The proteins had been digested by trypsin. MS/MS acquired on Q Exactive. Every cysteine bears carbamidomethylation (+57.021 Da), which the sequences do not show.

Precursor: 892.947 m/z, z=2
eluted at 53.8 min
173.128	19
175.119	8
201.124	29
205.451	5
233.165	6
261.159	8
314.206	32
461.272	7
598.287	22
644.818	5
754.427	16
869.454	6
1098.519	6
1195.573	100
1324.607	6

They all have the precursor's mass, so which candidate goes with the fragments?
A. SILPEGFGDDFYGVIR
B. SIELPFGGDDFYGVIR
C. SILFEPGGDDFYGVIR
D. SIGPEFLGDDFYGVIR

Select C (SILFEPGGDDFYGVIR). Counting the matched b and y ions gives 5 for A, 5 for B, 10 for C and 4 for D.

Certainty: 99%
Interpreted peaks: 1195.573 y11, 314.206 b3, 201.124 b2, 598.287 y11 2+, 173.128 a2, 754.427 y6, 175.119 y1, 261.159 LF internal, 461.272 b4, 233.165 LF-CO internal, 1324.607 y12, 869.454 y7, 1098.519 y10